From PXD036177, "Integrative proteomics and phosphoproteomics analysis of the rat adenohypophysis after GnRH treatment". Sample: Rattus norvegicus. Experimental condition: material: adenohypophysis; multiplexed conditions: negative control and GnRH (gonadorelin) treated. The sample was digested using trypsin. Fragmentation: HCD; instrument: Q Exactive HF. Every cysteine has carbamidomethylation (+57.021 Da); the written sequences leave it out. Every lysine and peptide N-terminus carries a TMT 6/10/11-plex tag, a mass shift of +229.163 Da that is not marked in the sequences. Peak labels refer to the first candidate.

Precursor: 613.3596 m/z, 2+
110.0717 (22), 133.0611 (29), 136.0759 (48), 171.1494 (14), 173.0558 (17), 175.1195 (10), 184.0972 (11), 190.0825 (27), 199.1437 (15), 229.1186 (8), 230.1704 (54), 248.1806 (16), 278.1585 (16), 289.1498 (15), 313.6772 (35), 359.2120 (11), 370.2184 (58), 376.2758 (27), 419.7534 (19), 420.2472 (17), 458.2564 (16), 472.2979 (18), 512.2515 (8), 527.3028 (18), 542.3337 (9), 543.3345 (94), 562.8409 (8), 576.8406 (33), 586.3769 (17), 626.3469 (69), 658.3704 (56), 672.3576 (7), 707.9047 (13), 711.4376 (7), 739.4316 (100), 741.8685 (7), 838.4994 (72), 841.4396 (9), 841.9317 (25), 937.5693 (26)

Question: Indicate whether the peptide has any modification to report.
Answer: No modification to report.

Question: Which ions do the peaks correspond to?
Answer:
mz,ion
739.4316,b5
838.4994,b6
626.3469,b4
230.1704,whole tag
133.0611,y1
190.0825,y2
937.5693,b7
173.0558,y2-NH3
458.2564,b2
289.1498,y3
711.4376,a5

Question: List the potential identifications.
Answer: NNPAIVVVGN
Certainty: 99%

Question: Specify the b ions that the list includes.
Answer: b2, b4, b5, b6 and b7.